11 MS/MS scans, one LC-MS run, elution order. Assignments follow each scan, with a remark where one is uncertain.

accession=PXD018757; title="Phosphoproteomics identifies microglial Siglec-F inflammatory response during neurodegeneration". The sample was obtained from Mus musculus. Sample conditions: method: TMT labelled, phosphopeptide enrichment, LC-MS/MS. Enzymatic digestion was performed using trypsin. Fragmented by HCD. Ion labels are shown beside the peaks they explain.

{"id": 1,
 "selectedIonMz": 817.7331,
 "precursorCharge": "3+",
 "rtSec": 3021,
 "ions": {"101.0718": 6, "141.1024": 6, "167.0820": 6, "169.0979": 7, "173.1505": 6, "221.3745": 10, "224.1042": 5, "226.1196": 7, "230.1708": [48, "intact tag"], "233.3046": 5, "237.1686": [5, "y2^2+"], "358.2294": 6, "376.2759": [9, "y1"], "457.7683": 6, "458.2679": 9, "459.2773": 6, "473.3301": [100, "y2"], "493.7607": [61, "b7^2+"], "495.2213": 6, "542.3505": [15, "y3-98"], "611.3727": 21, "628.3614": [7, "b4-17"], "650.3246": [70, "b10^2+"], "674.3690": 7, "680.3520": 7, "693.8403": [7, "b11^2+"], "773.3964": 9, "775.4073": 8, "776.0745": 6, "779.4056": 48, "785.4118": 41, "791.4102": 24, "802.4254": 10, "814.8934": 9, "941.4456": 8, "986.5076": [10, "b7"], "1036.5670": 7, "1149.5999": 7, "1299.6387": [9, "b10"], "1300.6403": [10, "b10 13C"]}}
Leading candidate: (+229.16)-TASRPEDTPDSPSGPSS(+79.97)PK(+229.16)
How sure: 85%
Could also be: n/a
Protein match: F-actin-uncapping protein LRRC16A (Carmil1, Q6EDY6)
Protein positions: 1279-1297

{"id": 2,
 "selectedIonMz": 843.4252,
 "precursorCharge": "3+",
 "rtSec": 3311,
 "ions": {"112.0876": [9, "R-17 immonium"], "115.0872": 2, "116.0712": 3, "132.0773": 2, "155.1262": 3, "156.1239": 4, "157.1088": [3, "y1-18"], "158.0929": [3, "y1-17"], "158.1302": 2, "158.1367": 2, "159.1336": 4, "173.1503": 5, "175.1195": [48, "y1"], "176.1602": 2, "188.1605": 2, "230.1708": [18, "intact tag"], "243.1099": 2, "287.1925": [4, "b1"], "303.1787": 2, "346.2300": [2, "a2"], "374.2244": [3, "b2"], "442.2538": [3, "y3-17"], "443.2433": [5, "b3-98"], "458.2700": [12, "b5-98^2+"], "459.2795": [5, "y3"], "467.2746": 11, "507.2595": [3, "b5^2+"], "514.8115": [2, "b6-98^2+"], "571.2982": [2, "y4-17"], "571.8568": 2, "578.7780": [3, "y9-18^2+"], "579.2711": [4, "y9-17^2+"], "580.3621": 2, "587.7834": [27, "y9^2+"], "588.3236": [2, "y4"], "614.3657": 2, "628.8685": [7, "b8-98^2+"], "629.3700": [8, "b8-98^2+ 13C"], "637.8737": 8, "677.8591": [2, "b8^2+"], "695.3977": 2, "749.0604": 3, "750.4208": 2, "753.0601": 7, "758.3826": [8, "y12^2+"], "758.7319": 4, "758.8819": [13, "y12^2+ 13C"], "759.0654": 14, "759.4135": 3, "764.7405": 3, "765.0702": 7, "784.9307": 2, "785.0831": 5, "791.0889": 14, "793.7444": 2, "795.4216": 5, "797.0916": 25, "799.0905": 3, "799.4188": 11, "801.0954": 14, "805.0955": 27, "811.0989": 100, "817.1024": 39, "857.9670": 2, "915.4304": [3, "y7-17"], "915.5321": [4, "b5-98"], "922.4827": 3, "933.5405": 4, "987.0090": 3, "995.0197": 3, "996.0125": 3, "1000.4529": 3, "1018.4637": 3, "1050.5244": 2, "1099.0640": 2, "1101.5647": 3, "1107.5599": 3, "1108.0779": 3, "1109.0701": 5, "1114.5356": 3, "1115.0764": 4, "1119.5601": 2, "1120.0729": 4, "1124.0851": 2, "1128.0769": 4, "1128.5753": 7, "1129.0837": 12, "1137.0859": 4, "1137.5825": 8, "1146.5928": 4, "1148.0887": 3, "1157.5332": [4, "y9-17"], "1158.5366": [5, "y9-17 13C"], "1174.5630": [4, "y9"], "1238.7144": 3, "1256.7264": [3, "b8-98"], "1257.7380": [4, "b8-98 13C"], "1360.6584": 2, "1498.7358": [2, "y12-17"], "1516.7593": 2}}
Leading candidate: (+229.16)-GSS(+79.97)K(+229.16)DLLDNQSQEEQRR
How sure: 95%
Could also be: n/a
Protein match: Eukaryotic translation initiation factor 4 gamma 3 (Eif4g3, Q80XI3)
Protein positions: 1149-1165

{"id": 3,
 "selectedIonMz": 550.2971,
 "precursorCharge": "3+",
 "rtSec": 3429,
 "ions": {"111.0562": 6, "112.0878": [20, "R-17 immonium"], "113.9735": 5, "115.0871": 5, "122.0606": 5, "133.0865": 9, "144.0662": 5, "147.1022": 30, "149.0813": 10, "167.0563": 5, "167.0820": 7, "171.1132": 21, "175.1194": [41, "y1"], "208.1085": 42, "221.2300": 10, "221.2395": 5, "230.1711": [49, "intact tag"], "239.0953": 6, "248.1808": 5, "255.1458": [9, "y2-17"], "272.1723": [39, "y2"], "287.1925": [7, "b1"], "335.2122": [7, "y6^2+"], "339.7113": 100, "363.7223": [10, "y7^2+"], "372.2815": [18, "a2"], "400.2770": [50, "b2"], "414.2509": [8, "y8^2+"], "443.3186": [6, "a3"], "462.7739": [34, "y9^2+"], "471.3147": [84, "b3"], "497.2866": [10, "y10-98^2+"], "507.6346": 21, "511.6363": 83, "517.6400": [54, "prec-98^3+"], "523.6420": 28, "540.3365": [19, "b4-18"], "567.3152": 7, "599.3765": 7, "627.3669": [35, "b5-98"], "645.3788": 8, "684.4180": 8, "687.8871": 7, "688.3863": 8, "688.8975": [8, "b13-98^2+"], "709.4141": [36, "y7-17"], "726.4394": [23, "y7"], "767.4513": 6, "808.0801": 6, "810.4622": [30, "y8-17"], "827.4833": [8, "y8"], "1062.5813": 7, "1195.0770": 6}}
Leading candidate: (+229.16)-GLASS(+79.97)PTGGALRPR
How sure: 85%
Could also be: (+229.16)-GLAS(+79.97)SPTGGALRPR (prob. 15%)
Protein match: Proline-rich transmembrane protein 3 (Prrt3, Q6PE13)
Protein positions: 829-842

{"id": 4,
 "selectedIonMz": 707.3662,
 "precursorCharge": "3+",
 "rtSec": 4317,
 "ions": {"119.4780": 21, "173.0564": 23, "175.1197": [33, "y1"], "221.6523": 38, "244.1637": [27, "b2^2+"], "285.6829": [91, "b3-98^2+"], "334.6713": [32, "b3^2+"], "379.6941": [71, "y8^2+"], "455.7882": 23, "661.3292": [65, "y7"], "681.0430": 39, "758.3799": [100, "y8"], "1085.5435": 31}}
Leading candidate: (+229.16)-TRT(+79.97)LPGTPGATPPASGSSR
How sure: 65%
Could also be: (+229.16)-T(+79.97)RTLPGTPGATPPASGSSR (prob. 10%); (+229.16)-TRTLPGTPGAT(+79.97)PPASGSSR (prob. 5%)
Protein match: Dystrophia myotonica WD repeat-containing protein (Dmwd, Q08274)
Protein positions: 451-469

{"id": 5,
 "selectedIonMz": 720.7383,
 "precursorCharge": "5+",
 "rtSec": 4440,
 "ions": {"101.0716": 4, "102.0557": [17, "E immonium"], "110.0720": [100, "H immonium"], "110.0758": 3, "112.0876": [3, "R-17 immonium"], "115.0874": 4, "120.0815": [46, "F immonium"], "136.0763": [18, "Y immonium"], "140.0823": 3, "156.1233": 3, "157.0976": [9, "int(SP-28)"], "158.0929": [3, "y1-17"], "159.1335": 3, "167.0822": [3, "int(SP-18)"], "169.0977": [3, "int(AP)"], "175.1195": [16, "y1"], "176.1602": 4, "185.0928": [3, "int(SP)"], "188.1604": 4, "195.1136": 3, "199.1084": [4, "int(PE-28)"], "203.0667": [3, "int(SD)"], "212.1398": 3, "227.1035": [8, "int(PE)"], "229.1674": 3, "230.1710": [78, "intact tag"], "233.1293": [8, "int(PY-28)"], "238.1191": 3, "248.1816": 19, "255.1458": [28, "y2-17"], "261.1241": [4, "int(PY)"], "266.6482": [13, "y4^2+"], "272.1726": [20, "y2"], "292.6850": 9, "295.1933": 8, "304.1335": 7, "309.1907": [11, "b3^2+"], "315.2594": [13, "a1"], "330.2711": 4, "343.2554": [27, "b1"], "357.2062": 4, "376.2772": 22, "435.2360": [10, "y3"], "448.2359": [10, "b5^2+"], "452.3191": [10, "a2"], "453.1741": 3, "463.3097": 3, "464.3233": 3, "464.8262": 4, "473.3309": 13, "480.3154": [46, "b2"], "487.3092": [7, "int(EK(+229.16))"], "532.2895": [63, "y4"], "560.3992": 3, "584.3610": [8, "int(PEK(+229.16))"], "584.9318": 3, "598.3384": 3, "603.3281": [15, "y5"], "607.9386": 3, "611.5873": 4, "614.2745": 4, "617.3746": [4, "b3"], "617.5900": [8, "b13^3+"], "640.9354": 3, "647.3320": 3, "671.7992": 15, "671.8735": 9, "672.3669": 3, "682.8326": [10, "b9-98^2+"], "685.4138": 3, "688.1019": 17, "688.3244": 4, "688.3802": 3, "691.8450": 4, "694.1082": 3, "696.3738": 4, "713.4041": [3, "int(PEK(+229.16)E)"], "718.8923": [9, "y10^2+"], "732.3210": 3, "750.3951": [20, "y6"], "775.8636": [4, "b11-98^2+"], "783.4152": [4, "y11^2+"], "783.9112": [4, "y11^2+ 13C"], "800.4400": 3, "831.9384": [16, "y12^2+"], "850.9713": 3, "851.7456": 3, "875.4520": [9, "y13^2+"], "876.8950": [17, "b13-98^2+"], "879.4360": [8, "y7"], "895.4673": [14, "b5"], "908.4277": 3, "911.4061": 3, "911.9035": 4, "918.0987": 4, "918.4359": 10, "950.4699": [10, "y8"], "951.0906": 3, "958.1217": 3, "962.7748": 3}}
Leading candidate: (+229.16)-LHHYDERS(+79.97)DGESDSPEK(+229.16)EAEFAPYPR
How sure: 90%
Could also be: (+229.16)-LHHYDERSDGES(+79.97)DSPEK(+229.16)EAEFAPYPR (prob. 5%)
Protein match: Amyloid-beta A4 precursor protein-binding family A member 1 (Apba1, B2RUJ5)
Protein positions: 239-264

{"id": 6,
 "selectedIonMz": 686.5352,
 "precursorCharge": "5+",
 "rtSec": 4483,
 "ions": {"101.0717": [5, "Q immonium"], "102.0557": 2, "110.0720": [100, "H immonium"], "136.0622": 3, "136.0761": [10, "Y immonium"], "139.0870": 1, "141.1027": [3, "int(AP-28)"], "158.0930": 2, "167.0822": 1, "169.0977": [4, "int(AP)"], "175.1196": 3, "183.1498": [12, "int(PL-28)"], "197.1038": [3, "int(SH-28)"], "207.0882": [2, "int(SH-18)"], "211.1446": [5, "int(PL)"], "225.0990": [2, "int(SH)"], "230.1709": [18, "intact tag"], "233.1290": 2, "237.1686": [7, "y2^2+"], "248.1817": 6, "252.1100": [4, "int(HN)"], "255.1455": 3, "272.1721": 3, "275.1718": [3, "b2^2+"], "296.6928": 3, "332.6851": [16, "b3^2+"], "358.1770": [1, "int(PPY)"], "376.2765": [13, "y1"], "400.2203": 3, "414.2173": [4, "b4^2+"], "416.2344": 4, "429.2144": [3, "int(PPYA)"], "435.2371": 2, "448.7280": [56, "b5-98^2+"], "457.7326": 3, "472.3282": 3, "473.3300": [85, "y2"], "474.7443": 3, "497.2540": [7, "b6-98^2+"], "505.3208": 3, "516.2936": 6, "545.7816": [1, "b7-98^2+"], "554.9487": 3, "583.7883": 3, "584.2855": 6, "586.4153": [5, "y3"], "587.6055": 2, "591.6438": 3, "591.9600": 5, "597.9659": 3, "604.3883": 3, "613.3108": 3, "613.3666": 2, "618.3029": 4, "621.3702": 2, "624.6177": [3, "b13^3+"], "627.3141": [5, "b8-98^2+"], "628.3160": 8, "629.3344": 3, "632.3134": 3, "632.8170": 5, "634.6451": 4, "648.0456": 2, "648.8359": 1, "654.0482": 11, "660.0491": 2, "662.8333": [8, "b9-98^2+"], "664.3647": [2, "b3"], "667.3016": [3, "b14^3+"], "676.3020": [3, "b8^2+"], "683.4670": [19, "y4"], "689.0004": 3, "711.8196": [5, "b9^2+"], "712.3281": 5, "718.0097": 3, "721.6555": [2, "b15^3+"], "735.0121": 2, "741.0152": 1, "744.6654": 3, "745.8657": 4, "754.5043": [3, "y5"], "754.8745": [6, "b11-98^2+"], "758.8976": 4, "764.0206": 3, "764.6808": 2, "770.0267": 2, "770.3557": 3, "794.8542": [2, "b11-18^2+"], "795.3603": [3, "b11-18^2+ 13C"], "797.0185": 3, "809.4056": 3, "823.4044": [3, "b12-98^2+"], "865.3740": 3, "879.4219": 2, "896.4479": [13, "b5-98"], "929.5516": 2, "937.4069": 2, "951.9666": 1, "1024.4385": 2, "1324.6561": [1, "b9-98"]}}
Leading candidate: (+229.16)-YRDYS(+79.97)PPYAPSHQQYSSSHNAPLPK(+229.16)
How sure: 99%
Could also be: n/a
Protein match: Zinc finger CCCH domain-containing protein 4 (Zc3h4, Q6ZPZ3)
Protein positions: 155-179

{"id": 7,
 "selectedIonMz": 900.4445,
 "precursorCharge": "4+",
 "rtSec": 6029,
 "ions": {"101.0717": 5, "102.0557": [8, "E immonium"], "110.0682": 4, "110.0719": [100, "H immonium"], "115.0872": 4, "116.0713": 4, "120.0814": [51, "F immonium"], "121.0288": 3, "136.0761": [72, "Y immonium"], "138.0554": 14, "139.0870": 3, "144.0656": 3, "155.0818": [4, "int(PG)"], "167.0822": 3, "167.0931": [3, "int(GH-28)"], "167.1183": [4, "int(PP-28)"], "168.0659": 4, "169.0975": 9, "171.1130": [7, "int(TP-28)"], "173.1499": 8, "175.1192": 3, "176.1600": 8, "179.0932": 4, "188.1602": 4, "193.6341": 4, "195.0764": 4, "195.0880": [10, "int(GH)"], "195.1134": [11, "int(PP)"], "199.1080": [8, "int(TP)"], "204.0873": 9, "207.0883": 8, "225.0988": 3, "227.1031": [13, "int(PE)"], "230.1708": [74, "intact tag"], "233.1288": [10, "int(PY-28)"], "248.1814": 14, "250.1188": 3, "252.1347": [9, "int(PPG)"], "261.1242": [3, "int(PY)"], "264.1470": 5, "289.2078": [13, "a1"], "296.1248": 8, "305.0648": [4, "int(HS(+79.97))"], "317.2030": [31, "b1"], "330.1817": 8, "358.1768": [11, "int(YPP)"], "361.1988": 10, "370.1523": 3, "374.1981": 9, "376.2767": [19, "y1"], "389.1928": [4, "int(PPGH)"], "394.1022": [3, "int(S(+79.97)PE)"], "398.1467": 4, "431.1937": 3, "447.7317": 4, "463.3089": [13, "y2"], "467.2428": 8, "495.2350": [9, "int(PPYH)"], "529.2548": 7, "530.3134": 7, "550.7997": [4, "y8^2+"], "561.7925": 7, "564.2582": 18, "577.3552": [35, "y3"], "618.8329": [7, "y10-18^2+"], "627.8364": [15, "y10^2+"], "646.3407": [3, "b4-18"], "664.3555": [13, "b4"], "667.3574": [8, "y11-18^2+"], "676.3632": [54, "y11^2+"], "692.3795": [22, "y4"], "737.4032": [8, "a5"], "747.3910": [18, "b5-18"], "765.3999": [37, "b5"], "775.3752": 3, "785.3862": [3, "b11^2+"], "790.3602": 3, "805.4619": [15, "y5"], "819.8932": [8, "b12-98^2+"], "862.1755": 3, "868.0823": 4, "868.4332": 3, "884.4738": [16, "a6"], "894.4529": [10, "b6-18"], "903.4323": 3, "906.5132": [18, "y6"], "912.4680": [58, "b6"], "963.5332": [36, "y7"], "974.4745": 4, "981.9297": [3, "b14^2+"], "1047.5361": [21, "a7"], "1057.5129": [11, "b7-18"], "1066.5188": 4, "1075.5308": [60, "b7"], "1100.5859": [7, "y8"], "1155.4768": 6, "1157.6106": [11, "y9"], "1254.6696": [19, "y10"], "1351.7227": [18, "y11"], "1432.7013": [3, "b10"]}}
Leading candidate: (+229.16)-SPYSTFYPPYHS(+79.97)PELATPPGHGTLDNSK(+229.16)
How sure: 98%
Could also be: n/a
Protein match: Neurogenic differentiation factor 6 (Neurod6, P48986)
Protein positions: 202-229

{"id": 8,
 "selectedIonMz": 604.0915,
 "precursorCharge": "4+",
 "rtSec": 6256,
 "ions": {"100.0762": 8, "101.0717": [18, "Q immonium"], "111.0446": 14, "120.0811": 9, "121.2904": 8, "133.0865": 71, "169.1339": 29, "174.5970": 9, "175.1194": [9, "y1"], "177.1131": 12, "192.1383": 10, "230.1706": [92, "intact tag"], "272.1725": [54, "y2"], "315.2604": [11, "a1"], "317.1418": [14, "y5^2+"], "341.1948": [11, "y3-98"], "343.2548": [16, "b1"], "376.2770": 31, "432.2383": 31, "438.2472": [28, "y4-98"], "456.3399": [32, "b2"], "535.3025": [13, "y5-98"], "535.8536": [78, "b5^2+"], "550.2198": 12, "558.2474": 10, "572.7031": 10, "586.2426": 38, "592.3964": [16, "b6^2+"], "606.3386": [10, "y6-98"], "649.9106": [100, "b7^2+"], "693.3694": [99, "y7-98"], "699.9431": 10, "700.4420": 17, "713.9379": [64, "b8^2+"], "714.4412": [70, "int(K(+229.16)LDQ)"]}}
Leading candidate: (+229.16)-ILQEK(+229.16)LDQPVSAPPS(+79.97)PR
How sure: 99%
Could also be: n/a
Protein match: Coiled-coil domain-containing protein 6 (Ccdc6, D3YZP9)
Protein positions: 223-239

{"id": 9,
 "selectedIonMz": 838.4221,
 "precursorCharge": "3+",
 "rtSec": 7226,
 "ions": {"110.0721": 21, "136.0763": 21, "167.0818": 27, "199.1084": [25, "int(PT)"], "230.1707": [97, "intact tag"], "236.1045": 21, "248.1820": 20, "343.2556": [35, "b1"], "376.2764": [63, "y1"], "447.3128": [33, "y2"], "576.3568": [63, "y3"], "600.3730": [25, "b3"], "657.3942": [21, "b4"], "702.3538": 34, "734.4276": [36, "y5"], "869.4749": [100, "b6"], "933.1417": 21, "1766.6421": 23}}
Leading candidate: (+229.16)-LWAGPDPSS(+79.97)PTLTM(+15.99)SAEAK(+229.16)
How sure: 60%
Could also be: (+229.16)-LWAGPDPS(+79.97)SPTLTM(+15.99)SAEAK(+229.16) (prob. 15%); (+229.16)-LWAGPDPSSPT(+79.97)LTM(+15.99)SAEAK(+229.16) (prob. 10%); (+229.16)-LWAGPDPSSPTLT(+79.97)M(+15.99)SAEAK(+229.16) (prob. 5%)

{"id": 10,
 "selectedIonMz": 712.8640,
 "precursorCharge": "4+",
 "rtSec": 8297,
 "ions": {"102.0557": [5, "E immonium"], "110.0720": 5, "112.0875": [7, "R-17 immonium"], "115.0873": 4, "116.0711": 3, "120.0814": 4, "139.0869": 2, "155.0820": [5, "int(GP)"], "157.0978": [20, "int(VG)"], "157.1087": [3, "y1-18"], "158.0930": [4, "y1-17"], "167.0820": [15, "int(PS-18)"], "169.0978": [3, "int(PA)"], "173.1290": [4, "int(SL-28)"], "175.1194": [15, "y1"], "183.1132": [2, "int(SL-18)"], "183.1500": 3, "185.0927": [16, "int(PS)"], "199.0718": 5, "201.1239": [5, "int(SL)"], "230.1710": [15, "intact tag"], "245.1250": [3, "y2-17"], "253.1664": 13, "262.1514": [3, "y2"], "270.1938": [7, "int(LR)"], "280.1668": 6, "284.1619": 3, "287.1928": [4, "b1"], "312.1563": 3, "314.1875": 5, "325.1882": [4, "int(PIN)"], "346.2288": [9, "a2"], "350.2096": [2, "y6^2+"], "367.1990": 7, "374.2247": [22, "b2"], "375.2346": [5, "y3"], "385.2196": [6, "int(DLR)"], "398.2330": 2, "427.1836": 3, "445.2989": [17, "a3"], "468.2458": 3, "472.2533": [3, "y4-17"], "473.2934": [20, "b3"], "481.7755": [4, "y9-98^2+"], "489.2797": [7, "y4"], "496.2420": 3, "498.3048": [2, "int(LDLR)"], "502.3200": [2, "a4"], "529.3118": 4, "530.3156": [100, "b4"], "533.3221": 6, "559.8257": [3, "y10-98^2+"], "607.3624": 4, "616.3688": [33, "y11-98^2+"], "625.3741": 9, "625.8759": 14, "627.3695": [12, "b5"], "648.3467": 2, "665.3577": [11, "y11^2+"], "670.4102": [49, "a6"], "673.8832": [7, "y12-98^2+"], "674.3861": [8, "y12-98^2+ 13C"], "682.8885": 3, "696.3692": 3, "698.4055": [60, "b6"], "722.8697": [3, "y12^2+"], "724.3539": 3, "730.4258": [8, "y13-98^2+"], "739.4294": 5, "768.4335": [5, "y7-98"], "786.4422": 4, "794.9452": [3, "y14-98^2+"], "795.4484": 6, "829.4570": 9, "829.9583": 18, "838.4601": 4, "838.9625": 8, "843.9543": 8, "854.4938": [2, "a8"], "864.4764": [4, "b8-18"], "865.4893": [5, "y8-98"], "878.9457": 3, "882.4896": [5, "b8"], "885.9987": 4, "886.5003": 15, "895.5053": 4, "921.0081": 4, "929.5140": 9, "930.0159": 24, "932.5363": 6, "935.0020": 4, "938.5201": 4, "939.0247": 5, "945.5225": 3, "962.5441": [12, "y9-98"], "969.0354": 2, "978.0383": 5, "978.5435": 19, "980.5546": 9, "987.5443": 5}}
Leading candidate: (+229.16)-GSVGPAPSLS(+79.97)ELDLRPPS(+79.97)PINLSR
How sure: 85%
Could also be: (+229.16)-GSVGPAPS(+79.97)LSELDLRPPS(+79.97)PINLSR (prob. 15%)
Protein match: Proline-rich transmembrane protein 3 (Prrt3, Q6PE13)
Protein positions: 782-805

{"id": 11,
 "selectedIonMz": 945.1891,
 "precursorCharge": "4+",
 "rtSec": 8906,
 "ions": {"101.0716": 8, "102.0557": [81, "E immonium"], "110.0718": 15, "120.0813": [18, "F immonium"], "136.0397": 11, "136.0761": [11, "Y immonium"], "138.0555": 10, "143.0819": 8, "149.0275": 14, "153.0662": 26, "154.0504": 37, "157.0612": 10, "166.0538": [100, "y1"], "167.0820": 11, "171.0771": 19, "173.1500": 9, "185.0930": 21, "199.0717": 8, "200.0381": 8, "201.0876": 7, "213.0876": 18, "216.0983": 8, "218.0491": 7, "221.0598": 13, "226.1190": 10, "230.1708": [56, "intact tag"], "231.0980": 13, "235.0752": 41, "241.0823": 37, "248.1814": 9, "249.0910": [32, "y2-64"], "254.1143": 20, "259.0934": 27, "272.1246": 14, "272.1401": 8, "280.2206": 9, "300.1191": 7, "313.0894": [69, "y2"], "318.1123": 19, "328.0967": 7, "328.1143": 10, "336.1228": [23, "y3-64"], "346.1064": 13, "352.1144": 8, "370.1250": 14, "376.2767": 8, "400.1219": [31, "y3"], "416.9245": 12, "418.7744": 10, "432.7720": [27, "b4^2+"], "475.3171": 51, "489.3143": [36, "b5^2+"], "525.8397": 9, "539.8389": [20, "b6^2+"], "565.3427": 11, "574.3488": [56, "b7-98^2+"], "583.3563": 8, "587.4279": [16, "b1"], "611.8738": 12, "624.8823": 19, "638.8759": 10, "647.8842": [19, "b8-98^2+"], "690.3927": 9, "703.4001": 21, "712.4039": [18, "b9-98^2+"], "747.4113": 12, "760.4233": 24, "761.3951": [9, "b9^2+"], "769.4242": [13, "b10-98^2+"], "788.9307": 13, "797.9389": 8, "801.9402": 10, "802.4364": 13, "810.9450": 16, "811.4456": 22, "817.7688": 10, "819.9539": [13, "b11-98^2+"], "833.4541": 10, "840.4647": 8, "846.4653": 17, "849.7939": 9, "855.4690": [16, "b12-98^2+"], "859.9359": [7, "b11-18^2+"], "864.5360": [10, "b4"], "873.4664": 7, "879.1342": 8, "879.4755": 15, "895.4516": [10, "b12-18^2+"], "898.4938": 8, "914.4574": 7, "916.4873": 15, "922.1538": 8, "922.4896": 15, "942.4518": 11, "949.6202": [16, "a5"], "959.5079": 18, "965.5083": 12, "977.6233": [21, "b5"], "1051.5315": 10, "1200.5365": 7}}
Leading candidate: (+229.16)-K(+229.16)YGGITS(+79.97)FENTAIEVDREIAEEEEESM(+15.99)M(+15.99)
How sure: 85%
Could also be: (+229.16)-K(+229.16)YGGIT(+79.97)SFENTAIEVDREIAEEEEESM(+15.99)M(+15.99) (prob. 5%)
Protein match: Sodium-dependent proline transporter (Slc6a7, Q6PGE7)
Protein positions: 610-637